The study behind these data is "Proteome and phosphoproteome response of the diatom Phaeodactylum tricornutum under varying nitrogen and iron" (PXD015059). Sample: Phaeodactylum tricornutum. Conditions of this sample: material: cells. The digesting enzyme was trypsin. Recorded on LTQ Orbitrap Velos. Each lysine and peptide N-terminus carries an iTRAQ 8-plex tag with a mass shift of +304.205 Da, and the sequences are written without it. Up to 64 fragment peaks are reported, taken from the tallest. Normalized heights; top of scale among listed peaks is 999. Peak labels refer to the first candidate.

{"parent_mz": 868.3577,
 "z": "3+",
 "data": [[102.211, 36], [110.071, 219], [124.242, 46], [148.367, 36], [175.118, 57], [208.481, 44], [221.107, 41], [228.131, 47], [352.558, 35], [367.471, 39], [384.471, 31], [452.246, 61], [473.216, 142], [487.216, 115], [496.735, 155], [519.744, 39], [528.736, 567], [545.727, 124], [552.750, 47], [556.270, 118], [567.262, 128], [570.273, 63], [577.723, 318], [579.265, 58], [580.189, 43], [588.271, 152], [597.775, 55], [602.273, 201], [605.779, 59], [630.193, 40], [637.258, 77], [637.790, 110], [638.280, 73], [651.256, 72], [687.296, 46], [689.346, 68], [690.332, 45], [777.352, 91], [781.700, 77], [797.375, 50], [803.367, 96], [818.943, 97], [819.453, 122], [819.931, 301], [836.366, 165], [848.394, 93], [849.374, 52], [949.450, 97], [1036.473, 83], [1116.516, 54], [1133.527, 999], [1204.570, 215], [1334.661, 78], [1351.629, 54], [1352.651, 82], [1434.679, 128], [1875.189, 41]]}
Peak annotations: [(110.07, "H immonium"), (175.12, "y1"), (452.25, "b1"), (487.22, "b6-98^2"), (567.26, "y11^2"), (577.72, "b7-98^2"), (602.27, "y5-17"), (651.26, "b8-98^2"), (690.33, "y6"), (777.35, "y7"), (836.37, "b5-98"), (848.39, "y8"), (949.45, "y9"), (1036.47, "y10"), (1116.52, "y11-17"), (1133.53, "y11"), (1204.57, "y12"), (1351.63, "y13"), (1434.68, "y14-98")]
Rank 1: M(ox)DES(ph)AHT(ph)FAPSTASASGHYR (prob. 99%)
Mods: oxidation on M1, phosphorylation on S4 and phosphorylation on T7
Elemental formula: C96[13C]7H157N30[15N]O42P2S
Calculated monoisotopic mass: 2602.0504 Da
Precursor mass error: +0.4 ppm
Explained intensity: 49%
Backbone bonds with an ion: 10 of 19
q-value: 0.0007
Source protein: Uncharacterized protein (PHATRDRAFT_25067, B7FR38)
Species: Phaeodactylum tricornutum
Observed mass: 2602.051 Da